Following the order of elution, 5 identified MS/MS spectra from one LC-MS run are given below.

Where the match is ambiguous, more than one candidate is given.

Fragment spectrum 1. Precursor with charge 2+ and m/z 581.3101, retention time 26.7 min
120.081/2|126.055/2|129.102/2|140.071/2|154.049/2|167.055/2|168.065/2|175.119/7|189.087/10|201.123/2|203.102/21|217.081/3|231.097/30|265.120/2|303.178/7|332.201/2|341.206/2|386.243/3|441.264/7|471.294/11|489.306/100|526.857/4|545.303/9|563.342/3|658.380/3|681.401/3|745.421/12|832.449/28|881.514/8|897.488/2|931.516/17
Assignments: 175.119 y1, 201.123 internal SI, 203.102 a2, 231.097 b2, 303.178 y2, 545.303 y4, 658.380 y5, 745.421 y6, 832.449 y7, 931.516 y8
Proposed sequence: TEVSSILEQR (0.99)
Formula: C48H84N14O19 | Backbone bonds with an ion: 7 of 9 | Observed mass: 1160.606 Da | Residues the ladder does not order: T1-E2, L7-E8

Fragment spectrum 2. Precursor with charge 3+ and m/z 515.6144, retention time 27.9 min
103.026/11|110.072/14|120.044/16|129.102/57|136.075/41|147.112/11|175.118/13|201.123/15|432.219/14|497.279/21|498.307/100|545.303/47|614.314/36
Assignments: 175.118 y1, 432.219 y3, 545.303 y4, 614.314 b6
Proposed sequence: KASPTEVSSILEQR (0.90)
Formula: C65H113N19O24 | Backbone bonds with an ion: 4 of 13 | From protein: ATP synthase subunit alpha (AFUA_8G05320, Q4WC88) | Position in protein: 48-61 | Observed mass: 1543.821 Da | Residues the ladder does not order: K1-E6, V7-I10, E12-Q13

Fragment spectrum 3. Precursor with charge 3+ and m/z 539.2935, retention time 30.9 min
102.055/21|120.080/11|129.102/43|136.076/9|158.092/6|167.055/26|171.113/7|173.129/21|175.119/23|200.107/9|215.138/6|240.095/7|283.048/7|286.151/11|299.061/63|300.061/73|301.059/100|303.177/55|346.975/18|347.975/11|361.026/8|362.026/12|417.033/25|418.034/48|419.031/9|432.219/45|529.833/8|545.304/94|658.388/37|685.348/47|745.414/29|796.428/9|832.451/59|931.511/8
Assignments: 102.055 imm. E, 158.092 y1-NH3, 175.119 y1, 286.151 y2-NH3, 303.177 y2, 432.219 y3, 545.304 y4, 658.388 y5, 685.348 b7, 745.414 y6, 832.451 y7, 931.511 y8
Proposed sequence: AKASPTEVSSILEQR (0.98)
Formula: C68H118N20O25 | Backbone bonds with an ion: 8 of 14 | From protein: ATP synthase subunit alpha (AFUA_8G05320, Q4WC88) | Position in protein: 47-61 | Observed mass: 1614.859 Da | Residues the ladder does not order: A1-E7

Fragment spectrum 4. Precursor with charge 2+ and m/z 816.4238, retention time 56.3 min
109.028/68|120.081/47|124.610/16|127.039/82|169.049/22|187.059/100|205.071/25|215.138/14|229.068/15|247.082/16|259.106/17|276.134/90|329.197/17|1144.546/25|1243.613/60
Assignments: 120.081 imm. F, 215.138 internal LT, 259.106 b2-NH3, 276.134 b2, 329.197 y3, 1144.546 y11, 1243.613 y12
Proposed sequence: FQIVGDDLTVTNPGR (0.90)
Formula: C71H114N20O24 | Backbone bonds with an ion: 4 of 14 | From protein: Enolase (enoA, Q96X30) | Position in protein: 317-331 | Observed mass: 1630.833 Da | Residues the ladder does not order: F1-Q2, G5-N12, P13-R15

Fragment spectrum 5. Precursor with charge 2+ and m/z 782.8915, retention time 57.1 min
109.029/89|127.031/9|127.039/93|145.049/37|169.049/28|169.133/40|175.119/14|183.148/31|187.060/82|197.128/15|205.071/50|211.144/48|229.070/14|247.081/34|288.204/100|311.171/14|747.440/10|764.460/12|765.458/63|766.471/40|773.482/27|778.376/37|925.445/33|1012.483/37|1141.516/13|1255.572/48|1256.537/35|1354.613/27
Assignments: 175.119 y1, 183.148 a2, 211.144 b2, 288.204 y2, 311.171 internal PVN, 778.376 y7, 925.445 y8, 1012.483 y9, 1141.516 y10, 1255.572 y11, 1354.613 y12
Proposed sequence: LPVNESFGFNGDLR (0.99)
Formula: C70H105N19O22 | Backbone bonds with an ion: 8 of 13 | From protein: Elongation factor 2 (AFUA_2G13530, Q4X0G7) | Position in protein: 768-781 | Observed mass: 1563.768 Da | Residues the ladder does not order: L1-P2, G8-D12

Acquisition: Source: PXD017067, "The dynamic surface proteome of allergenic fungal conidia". Proteins were proteolysed with trypsin. Instrument for these spectra: Q Exactive.